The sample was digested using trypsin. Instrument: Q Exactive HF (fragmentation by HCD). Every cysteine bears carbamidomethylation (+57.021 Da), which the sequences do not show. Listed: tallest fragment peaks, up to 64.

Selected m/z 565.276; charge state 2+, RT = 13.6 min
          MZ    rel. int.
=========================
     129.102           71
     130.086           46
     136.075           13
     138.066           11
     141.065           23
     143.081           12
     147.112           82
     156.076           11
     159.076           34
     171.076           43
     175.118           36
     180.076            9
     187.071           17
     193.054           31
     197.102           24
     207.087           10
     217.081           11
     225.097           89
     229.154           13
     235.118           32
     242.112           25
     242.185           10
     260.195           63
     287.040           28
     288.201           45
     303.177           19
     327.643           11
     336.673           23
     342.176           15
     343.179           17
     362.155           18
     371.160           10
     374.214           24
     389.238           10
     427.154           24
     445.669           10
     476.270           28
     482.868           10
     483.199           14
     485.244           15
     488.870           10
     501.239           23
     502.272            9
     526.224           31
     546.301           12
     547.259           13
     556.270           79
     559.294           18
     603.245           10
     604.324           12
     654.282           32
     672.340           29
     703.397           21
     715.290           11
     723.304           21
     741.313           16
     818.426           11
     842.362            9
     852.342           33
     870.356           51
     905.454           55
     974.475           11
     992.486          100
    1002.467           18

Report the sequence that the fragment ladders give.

A neutral mass of 1128.537 Da follows from the precursor at m/z 565.276 with charge 2+.

The y ladder begins at 19.018 (water plus a proton) and is read from the C-terminus:
y1 147.112: +128.094 = K
y2 260.195: +113.083 = L/I
y3 389.238: +129.043 = E
y4 476.270: +87.032 = S
y5 604.324: +128.054 = Q
y6 703.397: +99.073 = V
y7 818.426: +115.029 = D
y8 905.454: +87.028 = S
y9 992.486: +87.032 = S
Delta mass, final y ion to intact peptide (MH+): 137.06 = H

b series read N-terminus first; origin at a proton (1.007):
b2 225.097: +224.090 = possibly H + S (order not shown)
b4 427.154: +202.057 = possibly D + S (order not shown)
b5 526.224: +99.070 = V
b6 654.282: +128.058 = Q
b7 741.313: +87.031 = S
b8 870.356: +129.043 = E
Subtracting water and the last b ion from MH+: 241.18 = possibly K + L/I (order not shown)

The matched peptide is HSSDVQSELK, calculated mass 1128.541 Da. Note that the steps do not separate L from I.

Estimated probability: 99%
Fragment ions: {"y1-H2O": 129.102, "y1-NH3": 130.086, "y1": 147.112, "a2": 197.102, "b2-H2O": 207.087, "internal SE": 217.081, "b2": 225.097, "y2-H2O": 242.185, "y2": 260.195, "b6++": 327.643, "b7-H2O++": 362.155, "b7++": 371.160, "y3": 389.238, "b4": 427.154, "y4": 476.270, "b5": 526.224, "p-H2O++": 556.270, "y5": 604.324, "b6": 654.282, "y6": 703.397, "b7-H2O": 723.304, "b7": 741.313, "y7": 818.426, "a8": 842.362, "b8-H2O": 852.342, "b8": 870.356, "y8": 905.454, "y9-H2O": 974.475, "y9": 992.486}